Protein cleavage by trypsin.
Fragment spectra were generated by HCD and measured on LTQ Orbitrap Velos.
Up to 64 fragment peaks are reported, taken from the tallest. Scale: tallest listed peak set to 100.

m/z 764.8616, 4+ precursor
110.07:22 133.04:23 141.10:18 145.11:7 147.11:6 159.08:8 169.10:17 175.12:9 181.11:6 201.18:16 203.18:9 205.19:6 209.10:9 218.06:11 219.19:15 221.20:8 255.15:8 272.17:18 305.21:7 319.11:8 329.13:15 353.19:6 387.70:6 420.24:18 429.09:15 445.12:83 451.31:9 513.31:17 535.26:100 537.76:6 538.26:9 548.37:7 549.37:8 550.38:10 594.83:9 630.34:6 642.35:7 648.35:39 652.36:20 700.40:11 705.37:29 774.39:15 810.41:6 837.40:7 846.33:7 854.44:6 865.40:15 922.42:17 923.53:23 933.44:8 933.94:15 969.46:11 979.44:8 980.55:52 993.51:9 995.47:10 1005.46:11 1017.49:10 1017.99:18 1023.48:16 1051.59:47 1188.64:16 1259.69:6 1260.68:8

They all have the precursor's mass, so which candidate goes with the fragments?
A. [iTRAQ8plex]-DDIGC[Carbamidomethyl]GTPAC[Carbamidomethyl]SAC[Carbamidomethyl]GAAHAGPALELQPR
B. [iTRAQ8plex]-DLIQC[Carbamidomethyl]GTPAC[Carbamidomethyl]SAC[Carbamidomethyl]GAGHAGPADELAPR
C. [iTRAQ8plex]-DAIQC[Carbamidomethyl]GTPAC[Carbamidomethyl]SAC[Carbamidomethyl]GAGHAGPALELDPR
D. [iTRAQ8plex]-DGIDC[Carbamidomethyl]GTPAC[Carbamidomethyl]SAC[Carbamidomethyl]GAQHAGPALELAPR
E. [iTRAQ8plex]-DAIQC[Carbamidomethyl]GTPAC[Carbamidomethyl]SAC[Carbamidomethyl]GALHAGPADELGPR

Selected: A, [iTRAQ8plex]-DDIGC[Carbamidomethyl]GTPAC[Carbamidomethyl]SAC[Carbamidomethyl]GAAHAGPALELQPR. How many b and y ions does each candidate match? 21 for A, 4 for B, 4 for C, 13 for D and 5 for E.

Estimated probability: 99%
Fragment matches: Imm-H (110.07); Imm-C(cam) (133.04); PA-CO internal (141.10); GT internal (159.08); PA internal (169.10); y1 (175.12); AH-CO internal (181.11); AH internal (209.10); GC[Carbamidomethyl] internal (218.06); y2-NH3 (255.15); y2 (272.17); tag ion (305.21); C[Carbamidomethyl]GT internal (319.11); PAC[Carbamidomethyl] internal (329.13); b1 (420.24); y4 (513.31); b2 (535.26); y11^2+ (594.83); y12^2+ (630.34); y5 (642.35); b3 (648.35); PALELQ internal (652.36); b4 (705.37); y15^2+ (774.39); a5 (837.40); b5 (865.40); b6 (922.42); y8 (923.53); y18^2+ (933.44); y18^2+ 13C (933.94); y9 (980.55); a7 (995.47); b7-H2O (1005.46); y20^2+ (1017.49); y20^2+ 13C (1017.99); b7 (1023.48); y10 (1051.59); y11 (1188.64); y12 (1259.69); y12 13C (1260.68)